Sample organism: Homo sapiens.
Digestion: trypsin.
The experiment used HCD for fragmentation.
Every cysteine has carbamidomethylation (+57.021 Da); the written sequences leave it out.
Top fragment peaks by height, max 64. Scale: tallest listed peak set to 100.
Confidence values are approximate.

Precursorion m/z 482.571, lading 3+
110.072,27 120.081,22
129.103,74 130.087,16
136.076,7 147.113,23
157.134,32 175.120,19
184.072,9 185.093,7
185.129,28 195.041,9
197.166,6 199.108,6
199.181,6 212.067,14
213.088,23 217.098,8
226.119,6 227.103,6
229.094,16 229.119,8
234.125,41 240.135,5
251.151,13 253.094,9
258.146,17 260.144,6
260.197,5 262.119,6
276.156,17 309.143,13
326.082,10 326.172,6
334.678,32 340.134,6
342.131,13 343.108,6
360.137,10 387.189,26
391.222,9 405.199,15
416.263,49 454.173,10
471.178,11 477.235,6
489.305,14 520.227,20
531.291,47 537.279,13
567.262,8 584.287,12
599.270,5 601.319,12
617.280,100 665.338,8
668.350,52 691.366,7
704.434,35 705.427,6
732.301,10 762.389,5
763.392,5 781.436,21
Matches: {"NNMKIIDPDEEK": "99%"}
Explained intensity: 39% | Organism: Homo sapiens | Order taken from the database: K4-I5
What each peak is: 129.103 = y1-H2O | 130.087 = y1-NH3 | 147.113 = y1 | 212.067 = b2-NH3 | 229.094 = b2 | 258.146 = y2-H2O | 276.156 = y2 | 309.143 = y5^2+ | 326.172 = IDP internal | 342.131 = PDE internal | 343.108 = b3-NH3 | 360.137 = b3 | 387.189 = y3-H2O | 405.199 = y3 | 520.227 = y4 | 584.287 = b5-NH3 | 599.270 = y5-H2O | 601.319 = b5 | 617.280 = y5 | 732.301 = y6